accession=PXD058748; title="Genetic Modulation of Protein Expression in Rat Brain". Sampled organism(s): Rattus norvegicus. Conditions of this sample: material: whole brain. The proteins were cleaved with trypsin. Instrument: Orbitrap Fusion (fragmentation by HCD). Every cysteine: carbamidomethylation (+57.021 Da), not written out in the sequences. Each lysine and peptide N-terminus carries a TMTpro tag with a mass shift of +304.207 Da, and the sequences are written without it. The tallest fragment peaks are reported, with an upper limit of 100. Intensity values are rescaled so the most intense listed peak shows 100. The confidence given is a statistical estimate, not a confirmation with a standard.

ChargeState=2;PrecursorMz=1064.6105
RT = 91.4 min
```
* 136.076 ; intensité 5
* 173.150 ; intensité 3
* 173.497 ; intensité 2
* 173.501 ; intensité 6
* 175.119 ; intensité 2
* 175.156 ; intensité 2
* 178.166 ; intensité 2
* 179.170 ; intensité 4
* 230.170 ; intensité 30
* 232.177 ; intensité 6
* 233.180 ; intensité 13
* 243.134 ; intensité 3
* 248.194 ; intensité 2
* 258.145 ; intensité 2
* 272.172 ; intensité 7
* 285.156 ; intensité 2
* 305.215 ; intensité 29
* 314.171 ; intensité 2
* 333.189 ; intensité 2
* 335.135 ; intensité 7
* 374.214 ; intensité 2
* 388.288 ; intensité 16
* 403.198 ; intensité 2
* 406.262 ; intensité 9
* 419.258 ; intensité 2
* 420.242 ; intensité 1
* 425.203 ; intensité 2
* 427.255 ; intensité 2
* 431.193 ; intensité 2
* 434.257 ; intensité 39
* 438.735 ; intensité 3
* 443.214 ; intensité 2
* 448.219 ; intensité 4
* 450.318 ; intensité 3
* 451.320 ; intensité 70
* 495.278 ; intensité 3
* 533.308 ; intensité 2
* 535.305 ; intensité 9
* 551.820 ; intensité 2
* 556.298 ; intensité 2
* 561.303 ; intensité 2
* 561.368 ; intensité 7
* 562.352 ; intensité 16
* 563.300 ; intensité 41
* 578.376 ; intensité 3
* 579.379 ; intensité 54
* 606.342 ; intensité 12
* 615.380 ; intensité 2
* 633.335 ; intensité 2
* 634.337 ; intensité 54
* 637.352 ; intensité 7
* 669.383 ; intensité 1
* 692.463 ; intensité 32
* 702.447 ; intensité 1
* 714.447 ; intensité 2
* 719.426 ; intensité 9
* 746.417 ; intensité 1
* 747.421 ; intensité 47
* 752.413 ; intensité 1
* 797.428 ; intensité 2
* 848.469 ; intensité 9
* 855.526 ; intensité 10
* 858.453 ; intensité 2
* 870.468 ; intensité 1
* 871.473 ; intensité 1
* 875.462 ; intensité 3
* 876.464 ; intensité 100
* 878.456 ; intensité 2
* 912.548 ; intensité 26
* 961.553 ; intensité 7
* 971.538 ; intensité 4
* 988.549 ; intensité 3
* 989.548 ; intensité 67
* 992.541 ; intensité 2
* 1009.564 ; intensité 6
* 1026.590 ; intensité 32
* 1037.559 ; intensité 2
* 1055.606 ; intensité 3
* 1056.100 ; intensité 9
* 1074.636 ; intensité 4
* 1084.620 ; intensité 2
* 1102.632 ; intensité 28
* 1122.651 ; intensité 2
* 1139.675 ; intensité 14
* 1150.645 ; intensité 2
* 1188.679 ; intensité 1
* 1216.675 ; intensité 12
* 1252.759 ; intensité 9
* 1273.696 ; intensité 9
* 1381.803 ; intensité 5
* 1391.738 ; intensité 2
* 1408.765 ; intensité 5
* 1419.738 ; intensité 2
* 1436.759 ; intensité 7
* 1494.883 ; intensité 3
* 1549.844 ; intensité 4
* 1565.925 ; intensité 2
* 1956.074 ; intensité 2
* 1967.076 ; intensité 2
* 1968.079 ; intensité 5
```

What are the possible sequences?
EEALELINGYIQK (secure, 99%)

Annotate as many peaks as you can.
b5 876.464; y1 451.320; b6 989.548; b3 634.337; y2 579.379; b4 747.421; b2 563.300; b1 434.257; y6 1026.590; y3 692.463; cleaved tag 305.215; b7 1102.632; y5 912.548; y2-17 562.352; y7 1139.675; a3 606.342; b8 1216.675; y4 855.526; a5 848.469; a2 535.305; a4 719.426; y8 1252.759; a1 406.262; b9 1273.696; parent-17^2 1056.100; internal NGY 335.135; y2-18 561.368; a6 961.553; b10 1436.759; y6-17 1009.564; y9 1381.803; imm(Y) 136.076; a10 1408.765; internal INGY 448.219; b6-18 971.538; a7 1074.636; b11 1549.844; y10 1494.883; internal LE 243.134; parent-18^2 1055.606; internal EAL 314.171; internal ING 285.156; internal ALEL 427.255; b5-18 858.453; internal EALE 443.214; b7-18 1084.620; y11 1565.925; y7-17 1122.651; b10-17 1419.738; a8 1188.679

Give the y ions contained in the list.
y1, y2, y3, y4, y5, y6, y7, y8, y9, y10 and y11.

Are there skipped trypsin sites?
No, none.

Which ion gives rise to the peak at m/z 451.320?
The annotation at m/z 451.320 is y1, which stands for the last residue (K), charge 1+.

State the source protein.
Peptidyl-prolyl cis-trans isomerase (Pin1, B0BNL2), residues 85 to 97.